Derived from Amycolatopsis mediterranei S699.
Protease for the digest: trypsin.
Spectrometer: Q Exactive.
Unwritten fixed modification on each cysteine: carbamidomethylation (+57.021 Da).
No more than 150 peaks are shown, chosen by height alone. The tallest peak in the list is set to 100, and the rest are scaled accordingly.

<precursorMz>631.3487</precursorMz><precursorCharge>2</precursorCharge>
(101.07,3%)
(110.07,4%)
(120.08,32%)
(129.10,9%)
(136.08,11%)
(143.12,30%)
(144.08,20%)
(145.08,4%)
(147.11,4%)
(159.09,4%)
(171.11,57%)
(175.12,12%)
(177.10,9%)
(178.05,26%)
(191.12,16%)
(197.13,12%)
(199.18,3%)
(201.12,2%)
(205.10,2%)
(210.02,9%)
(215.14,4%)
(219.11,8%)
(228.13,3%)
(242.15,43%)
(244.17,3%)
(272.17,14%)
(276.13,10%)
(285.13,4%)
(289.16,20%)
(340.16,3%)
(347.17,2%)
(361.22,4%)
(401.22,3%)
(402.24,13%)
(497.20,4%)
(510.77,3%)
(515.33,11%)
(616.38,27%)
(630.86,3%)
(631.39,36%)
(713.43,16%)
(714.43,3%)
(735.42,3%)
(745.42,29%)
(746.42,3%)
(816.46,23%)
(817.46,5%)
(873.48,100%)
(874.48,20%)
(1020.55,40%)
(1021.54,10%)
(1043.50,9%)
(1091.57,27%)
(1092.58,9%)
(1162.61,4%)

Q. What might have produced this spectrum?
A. VAAFGAETLIGGR, secure, 99%

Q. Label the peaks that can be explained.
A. y(9) = 873.48 | b(2) = 171.11 | b(3) = 242.15 | y(10) = 1020.55 | immonium F = 120.08 | a(2) = 143.12 | y(7) = 745.42 | y(11) = 1091.57 | y(6) = 616.38 | y(8) = 816.46 | y(3) = 289.16 | y(9) iso1 = 874.48 | internal-AF-CO = 191.12 | y(4) = 402.24 | internal-TL-H2O = 197.13 | y(1) = 175.12 | y(5) = 515.33 | internal-AFG = 276.13 | internal-FG-CO = 177.10 | y(11) iso1 = 1092.58 | internal-AF = 219.11 | y(8) iso1 = 817.46 | y(12) = 1162.61 | internal-TL = 215.14 | y(10)++ = 510.77 | internal-IGG = 228.13 | y(7) iso1 = 746.42 | internal-FG = 205.10 | internal-AAFG = 347.17

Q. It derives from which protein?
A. Beta-lactamase class B (RAM_26765, A0A9R0UAN3), residues 211 to 223.

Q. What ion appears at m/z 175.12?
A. What appears at m/z 175.12 is y(1), namely the last residue (R), charge 1+.

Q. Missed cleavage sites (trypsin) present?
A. No missed sites.